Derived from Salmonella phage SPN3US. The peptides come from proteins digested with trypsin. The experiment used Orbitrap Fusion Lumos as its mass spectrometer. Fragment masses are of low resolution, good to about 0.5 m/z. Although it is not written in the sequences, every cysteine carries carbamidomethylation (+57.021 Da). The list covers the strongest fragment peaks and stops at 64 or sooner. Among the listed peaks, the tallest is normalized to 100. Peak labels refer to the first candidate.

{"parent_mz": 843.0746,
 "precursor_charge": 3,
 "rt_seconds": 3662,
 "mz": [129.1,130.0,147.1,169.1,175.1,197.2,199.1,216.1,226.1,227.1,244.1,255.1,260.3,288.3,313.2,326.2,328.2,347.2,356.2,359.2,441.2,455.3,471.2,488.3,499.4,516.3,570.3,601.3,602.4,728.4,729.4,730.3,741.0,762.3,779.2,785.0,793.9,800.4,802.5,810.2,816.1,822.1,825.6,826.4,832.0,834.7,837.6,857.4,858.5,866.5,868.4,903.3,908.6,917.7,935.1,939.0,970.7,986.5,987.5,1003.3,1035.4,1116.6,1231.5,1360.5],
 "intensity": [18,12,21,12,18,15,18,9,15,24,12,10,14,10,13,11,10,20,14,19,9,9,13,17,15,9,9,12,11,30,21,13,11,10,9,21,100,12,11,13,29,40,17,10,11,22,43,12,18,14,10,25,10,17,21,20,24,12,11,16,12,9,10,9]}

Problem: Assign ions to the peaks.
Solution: 147.1 (y1); 260.3 (y2); 347.2 (y3); 866.5 (y16^2+); 935.1 (y17^2+); 970.7 (y18^2+); 1035.4 (y19^2+); 762.3 (y21^3+); 244.1 (b2); 868.4 (b16^2+); 917.7 (b17^2+); 129.1 (y1-H2O); 226.1 (b2-H2O); 227.1 (b2-NH3); 313.2 (b3-H2O); 441.2 (b4-H2O); 570.3 (b5-H2O); 216.1 (a2)

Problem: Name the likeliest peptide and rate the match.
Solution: ENSQEAHEAIRPSDVAVM[Oxidation]AESLK
Assignment confidence: almost certain, 99%